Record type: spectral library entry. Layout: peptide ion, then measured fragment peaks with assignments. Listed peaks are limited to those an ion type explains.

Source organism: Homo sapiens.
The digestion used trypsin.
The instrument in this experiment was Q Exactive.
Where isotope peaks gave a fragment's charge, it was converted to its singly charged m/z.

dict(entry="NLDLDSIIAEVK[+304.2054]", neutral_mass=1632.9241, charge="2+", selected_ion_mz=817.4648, ms2=[(200.1376, 343, "a2"), (211.1084, 158, "b2-NH3"), (228.1348, 566, "b2"), (305.2101, 325, "tag ion"), (343.1624, 428, "b3"), (451.3171, 787, "y1"), (456.2434, 133, "b4"), (550.3870, 397, "y2"), (571.2704, 111, "b5"), (640.2873, 114, "b6-H2O"), (658.2987, 104, "b6"), (679.4287, 353, "y3"), (750.4651, 956, "y4"), (753.3845, 90, "b7-H2O"), (771.3877, 64, "b7"), (863.5500, 999, "y5"), (976.6467, 103, "y6"), (1063.6750, 163, "y7"), (1178.6980, 234, "y8"), (1406.7908, 64, "y10")])
Certainty: confident